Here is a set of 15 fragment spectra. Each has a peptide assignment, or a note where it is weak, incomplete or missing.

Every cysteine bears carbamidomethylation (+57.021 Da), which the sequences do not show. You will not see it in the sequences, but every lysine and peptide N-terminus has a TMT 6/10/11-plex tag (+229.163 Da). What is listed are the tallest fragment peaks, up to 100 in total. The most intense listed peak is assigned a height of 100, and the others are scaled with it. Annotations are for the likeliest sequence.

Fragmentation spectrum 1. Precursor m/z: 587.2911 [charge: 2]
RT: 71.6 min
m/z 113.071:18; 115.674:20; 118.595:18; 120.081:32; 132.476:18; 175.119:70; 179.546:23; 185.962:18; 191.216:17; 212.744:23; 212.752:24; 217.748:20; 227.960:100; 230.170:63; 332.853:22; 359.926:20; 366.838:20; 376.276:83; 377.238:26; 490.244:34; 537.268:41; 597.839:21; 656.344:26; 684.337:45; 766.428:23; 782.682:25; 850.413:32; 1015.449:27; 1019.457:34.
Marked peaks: 175.119 -> y1 +R, 490.244 -> y4 +PSM, 377.238 -> b1 +F, 537.268 -> b2 +C, 684.337 -> b3 +F, 850.413 -> b5-H2O, 656.344 -> a3, 120.081 -> F immonium, 230.170 -> whole tag
Sequence: FCFPSMR
Certainty: very weak, 25%
Runners-up: other - moderate, 75%
Observed mass: 1172.568 Da

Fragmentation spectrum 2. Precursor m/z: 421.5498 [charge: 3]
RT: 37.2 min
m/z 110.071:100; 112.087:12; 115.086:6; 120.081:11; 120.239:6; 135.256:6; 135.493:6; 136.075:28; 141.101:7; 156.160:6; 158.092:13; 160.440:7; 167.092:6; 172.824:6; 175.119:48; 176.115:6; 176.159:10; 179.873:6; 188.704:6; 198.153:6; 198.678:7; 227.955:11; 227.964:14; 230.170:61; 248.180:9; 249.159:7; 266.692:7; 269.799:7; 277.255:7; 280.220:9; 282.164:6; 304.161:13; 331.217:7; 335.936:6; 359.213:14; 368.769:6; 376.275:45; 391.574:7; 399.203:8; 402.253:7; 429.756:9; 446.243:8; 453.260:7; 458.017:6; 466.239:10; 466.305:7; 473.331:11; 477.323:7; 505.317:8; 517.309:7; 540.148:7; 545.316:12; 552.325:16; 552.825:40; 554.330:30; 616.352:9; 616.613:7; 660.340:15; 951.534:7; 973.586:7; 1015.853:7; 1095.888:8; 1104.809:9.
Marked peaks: 175.119 -> y1 +R, 466.239 -> y4 +SGF, 359.213 -> b1 +E, 446.243 -> b2 +S, 545.316 -> b3 +V, 660.340 -> b4 +D, 399.203 -> b5^2 +H, 158.092 -> y1-NH3, 331.217 -> a1, 110.071 -> H immonium, 112.087 -> R-NH3 immonium, 120.081 -> F immonium, 230.170 -> whole tag
Sequence: ESVDHSGFR
Certainty: moderate, 70%
Runners-up: other - very weak, 30%
Observed mass: 1261.628 Da

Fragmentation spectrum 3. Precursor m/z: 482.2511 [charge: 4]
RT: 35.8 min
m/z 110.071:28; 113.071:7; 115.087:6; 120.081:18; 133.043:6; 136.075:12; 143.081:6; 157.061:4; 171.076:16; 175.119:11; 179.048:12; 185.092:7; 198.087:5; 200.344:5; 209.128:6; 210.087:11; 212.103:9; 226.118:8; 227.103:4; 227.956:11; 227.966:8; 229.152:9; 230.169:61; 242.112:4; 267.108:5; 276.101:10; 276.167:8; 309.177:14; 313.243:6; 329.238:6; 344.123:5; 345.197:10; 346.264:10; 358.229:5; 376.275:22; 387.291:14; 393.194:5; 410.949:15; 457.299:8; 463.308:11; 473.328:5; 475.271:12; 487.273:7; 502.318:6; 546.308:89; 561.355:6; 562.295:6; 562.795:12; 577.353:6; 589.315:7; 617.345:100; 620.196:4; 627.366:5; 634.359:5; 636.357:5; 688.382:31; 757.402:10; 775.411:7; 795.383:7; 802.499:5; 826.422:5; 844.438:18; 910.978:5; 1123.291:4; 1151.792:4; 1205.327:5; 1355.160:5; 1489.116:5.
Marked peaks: none
Sequence: no peptide assigned
Observed mass: 1924.975 Da

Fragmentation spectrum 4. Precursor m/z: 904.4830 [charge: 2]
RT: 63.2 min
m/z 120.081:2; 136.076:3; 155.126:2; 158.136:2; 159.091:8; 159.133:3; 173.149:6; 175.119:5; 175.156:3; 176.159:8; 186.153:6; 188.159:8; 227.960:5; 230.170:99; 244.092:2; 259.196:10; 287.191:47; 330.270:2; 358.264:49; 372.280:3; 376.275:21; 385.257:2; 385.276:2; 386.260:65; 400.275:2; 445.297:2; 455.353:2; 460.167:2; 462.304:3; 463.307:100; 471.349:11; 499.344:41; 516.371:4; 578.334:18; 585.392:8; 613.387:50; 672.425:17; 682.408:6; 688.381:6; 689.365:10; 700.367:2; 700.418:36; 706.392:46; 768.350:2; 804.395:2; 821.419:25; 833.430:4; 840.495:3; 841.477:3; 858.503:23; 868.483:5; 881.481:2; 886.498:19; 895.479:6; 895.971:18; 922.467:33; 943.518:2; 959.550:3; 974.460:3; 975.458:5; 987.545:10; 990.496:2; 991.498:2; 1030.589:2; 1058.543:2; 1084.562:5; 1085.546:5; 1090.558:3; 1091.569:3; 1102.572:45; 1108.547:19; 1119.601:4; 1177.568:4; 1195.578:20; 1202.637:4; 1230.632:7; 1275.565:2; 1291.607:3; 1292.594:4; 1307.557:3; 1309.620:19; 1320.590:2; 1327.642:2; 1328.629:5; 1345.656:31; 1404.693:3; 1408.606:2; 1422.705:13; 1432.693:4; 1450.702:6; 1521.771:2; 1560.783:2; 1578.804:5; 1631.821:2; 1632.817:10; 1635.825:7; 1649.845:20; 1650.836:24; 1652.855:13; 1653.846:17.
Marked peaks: none
Sequence: no peptide assigned
Observed mass: 1806.951 Da

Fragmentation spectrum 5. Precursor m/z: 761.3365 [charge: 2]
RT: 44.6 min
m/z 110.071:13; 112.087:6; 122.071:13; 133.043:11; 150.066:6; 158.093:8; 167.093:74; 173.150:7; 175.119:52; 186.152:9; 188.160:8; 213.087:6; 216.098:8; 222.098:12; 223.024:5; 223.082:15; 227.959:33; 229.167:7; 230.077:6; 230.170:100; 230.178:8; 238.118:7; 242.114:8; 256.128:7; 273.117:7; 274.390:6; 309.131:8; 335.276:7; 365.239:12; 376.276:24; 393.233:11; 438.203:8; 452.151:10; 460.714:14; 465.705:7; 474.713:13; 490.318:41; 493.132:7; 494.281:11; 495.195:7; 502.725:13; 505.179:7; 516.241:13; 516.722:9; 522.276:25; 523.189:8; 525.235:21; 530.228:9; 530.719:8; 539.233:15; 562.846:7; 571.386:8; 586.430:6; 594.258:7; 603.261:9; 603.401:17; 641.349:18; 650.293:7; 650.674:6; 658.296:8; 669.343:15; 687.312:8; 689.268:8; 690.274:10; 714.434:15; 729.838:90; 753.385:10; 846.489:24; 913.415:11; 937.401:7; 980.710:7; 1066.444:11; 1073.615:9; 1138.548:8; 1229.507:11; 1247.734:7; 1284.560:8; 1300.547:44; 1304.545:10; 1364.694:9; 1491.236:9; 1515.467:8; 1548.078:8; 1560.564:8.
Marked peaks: 175.119 -> y1 +R, 393.233 -> b1 +Y, 522.276 -> b2 +E, 669.343 -> b3 +F, 158.093 -> y1-NH3, 273.117 -> y2-NH3, 689.268 -> y5-NH3, 365.239 -> a1, 494.281 -> a2, 641.349 -> a3, 112.087 -> R-NH3 immonium, 133.043 -> C(cam) immonium, 230.170 -> whole tag
Sequence: YEFM[Oxidation]CQQDR
Certainty: weak, 40%
Runners-up: other - weak, 60%
Observed mass: 1520.658 Da

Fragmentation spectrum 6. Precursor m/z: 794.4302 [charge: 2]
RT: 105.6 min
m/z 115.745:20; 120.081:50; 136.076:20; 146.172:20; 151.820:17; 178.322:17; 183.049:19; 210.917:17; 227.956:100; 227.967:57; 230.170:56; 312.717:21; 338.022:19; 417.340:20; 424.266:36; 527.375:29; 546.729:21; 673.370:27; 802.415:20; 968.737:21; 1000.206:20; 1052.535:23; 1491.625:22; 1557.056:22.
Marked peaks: 802.415 -> y4, 673.370 -> b4, 230.170 -> whole tag
Sequence: QDLSLEHCK
Certainty: weak, 50%
Runners-up: other - weak, 50%
Observed mass: 1586.846 Da

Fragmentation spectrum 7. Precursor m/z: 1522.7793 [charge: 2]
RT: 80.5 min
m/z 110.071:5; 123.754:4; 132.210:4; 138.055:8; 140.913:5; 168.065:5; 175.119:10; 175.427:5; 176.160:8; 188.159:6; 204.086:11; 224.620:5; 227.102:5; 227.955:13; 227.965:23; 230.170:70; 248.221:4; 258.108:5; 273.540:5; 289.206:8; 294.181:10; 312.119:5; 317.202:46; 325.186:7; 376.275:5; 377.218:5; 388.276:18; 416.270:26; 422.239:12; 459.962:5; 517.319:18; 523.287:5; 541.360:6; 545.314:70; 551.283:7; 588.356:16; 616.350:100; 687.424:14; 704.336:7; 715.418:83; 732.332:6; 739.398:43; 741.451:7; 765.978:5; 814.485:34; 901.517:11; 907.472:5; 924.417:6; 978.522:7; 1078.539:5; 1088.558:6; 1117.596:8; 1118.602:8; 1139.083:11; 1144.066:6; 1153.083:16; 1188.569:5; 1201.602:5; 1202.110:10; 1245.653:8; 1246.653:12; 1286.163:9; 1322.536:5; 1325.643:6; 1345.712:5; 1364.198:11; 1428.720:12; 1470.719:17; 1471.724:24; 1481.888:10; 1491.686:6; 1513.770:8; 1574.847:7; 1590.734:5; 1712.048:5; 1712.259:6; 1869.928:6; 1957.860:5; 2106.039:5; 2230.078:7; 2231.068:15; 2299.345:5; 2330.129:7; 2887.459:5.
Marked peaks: none
Sequence: unidentified
Observed mass: 3043.544 Da

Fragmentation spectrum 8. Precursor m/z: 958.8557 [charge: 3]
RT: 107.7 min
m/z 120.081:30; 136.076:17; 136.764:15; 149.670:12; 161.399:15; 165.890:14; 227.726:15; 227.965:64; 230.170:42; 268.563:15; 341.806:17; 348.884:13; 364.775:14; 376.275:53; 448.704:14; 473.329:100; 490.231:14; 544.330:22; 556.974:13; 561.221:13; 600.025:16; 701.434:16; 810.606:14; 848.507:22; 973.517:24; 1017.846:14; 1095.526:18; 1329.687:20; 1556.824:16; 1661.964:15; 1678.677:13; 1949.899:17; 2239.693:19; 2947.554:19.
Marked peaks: 376.275 -> y1 +K, 473.329 -> y2 +P, 701.434 -> y4 +DL, 848.507 -> y5 +F, 544.330 -> b3 +NSL, 973.517 -> b7, 1329.687 -> b10 +LEN, 120.081 -> F immonium, 230.170 -> whole tag
Sequence: NSLNLDSLENIDLDQLFDLPK
Certainty: strong, 90%
Formula: C122[13C]8H210N28[15N]2O42; Share of listed intensity explained: 43%; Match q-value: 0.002; From protein: Phosphoenolpyruvate carboxykinase [GTP] (Pepck2, Q7JXB5); Species: Drosophila melanogaster; Observed mass: 2873.545 Da; Stretches of unproven order: N1-L3, N4-S7, L8-N10, I11-L16, D18-L19

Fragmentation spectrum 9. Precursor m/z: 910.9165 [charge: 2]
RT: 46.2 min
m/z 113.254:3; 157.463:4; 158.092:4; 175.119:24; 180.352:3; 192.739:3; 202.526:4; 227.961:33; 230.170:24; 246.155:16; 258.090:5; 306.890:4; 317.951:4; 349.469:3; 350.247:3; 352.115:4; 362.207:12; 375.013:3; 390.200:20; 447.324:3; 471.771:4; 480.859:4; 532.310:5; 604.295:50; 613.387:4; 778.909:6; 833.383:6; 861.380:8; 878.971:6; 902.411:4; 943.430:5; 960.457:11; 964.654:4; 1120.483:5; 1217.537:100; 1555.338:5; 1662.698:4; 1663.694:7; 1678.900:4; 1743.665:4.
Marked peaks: 175.119 -> y1 +R, 246.155 -> y2 +A, 960.457 -> y9, 1120.483 -> y10 +C, 1217.537 -> y11 +P, 390.200 -> b1 +C, 604.295 -> b3 +VD, 861.380 -> b5 +PC, 158.092 -> y1-NH3, 943.430 -> y9-NH3, 362.207 -> a1, 833.383 -> a5, 902.411 -> precursor-NH3^2, 258.090 -> int(PC), 230.170 -> whole tag
Sequence: CVDPCPGTCGIEAR
Certainty: strong, 90%
Formula: C70[13C]4H122N21[15N]O25S3; Share of listed intensity explained: 69%; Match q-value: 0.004; From protein: Dumpy, isoform Q (dpy, M9PB30); Species: Drosophila melanogaster; Observed mass: 1819.818 Da; Stretches of unproven order: V2-D3, P6-E12

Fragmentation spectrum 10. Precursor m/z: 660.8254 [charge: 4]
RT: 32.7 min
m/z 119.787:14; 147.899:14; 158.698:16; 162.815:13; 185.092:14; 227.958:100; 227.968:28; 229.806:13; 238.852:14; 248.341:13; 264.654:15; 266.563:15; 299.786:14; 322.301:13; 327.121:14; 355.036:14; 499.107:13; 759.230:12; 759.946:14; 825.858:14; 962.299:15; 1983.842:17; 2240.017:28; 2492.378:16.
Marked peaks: none
Sequence: unidentified
Observed mass: 2639.272 Da

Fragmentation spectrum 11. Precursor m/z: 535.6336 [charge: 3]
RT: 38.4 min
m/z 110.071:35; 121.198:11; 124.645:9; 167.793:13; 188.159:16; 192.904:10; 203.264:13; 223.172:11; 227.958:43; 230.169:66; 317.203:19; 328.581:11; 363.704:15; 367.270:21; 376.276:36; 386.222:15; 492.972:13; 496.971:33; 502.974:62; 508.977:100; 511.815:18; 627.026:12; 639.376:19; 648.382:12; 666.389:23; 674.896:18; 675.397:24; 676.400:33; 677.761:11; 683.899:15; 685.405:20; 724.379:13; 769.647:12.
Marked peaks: none
Sequence: no reliable match
Observed mass: 1603.879 Da

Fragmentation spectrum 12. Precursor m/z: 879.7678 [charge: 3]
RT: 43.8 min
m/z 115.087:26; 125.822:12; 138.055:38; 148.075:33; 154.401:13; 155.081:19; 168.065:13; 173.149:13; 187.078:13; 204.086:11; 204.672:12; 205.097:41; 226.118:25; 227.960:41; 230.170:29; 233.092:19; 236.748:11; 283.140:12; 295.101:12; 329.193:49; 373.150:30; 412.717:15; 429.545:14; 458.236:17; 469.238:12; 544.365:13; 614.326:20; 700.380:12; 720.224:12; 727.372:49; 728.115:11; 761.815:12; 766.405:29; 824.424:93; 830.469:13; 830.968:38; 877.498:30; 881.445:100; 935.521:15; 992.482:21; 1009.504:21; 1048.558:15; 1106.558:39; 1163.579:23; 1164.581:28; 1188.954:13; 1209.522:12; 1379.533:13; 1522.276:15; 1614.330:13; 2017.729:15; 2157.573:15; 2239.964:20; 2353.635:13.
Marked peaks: none
Sequence: no reliable match
Observed mass: 2636.282 Da

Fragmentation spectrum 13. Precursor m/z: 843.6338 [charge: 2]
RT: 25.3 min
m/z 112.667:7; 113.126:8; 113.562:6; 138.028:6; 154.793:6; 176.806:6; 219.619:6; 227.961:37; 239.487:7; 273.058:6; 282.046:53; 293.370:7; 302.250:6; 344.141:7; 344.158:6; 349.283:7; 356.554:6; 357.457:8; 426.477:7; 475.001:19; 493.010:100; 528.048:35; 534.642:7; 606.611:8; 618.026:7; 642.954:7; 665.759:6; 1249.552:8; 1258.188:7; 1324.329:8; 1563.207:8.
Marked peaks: none
Sequence: no reliable match
Observed mass: 1685.253 Da

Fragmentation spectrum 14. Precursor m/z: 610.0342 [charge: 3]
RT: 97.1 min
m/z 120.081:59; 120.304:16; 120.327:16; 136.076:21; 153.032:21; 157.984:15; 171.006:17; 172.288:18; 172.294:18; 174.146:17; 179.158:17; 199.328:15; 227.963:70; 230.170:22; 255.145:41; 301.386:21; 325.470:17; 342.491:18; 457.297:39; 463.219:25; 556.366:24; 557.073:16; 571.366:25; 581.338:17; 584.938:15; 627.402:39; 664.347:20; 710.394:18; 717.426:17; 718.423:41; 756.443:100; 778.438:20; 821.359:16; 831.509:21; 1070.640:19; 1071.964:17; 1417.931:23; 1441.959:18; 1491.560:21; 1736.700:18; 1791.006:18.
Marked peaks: 718.423 -> y6, 831.509 -> y7 +L, 457.297 -> b2 +NI, 556.366 -> b3 +V, 627.402 -> b4 +A, 756.443 -> b5 +E, 255.145 -> y2-NH3, 136.076 -> Y immonium, 230.170 -> whole tag
Sequence: NIVAEIQLGLLYPR
Certainty: strong, 90%
Formula: C82[13C]4H143N20[15N]O22; Share of listed intensity explained: 34%; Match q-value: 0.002; From protein: DNA primase small subunit (Prim1, Q24317); Species: Drosophila melanogaster; Observed mass: 1827.081 Da; Stretches of unproven order: N1-I2, I6-Q7, G9-R14

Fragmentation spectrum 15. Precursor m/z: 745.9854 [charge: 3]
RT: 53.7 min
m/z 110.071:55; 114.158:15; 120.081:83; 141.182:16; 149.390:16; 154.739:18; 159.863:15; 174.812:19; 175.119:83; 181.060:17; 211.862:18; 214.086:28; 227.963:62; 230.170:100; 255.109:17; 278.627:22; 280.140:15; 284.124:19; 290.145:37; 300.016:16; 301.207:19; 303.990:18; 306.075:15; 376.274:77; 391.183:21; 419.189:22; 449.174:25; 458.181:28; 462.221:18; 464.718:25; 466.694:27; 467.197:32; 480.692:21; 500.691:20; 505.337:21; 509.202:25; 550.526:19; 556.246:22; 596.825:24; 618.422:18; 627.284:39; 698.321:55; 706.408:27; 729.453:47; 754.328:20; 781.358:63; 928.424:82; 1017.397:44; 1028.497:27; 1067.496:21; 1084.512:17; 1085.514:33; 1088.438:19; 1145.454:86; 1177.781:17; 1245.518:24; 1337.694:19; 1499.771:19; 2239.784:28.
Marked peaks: none
Sequence: not identified
Observed mass: 2234.934 Da

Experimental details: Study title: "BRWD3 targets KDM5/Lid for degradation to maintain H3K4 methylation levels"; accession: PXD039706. The specimen is from Drosophila melanogaster. Sample conditions: material: embryos; time: 18-24 h after egg laying; extract: anti-HA immunoprecipitation; mixed conditions: BRWD3-HA IP and Oregon-R control IP, 3 replicates each. Protease used: trypsin. MS/MS on Orbitrap Fusion, fragmentation by HCD.